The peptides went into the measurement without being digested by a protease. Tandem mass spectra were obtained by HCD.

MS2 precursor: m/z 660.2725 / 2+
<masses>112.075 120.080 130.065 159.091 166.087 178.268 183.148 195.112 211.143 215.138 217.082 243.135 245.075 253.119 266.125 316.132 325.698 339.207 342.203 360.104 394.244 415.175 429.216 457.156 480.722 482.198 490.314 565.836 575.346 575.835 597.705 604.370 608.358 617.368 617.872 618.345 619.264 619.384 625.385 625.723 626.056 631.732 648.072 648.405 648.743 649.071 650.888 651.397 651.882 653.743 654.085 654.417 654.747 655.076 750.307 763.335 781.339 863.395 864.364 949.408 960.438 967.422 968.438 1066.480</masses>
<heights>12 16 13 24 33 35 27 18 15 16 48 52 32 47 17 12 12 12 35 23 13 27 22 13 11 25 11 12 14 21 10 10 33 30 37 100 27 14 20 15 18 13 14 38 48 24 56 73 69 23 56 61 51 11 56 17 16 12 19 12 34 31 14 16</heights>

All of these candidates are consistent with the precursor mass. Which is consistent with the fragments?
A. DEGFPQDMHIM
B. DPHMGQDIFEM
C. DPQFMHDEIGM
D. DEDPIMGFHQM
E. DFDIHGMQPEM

Option D. Matches among the b and y ions: 1 for A, 0 for B, 1 for C, 9 for D and 1 for E.

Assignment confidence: confident, 99%
Peak labels: 750.307: y6 | 217.082: a2 | 960.438: y8 | 245.075: b2 | 415.175: y3 | 619.264: y5 | 360.104: b3 | 120.080: Imm-F | 457.156: b4 | 863.395: y7 | 480.722: y8 2+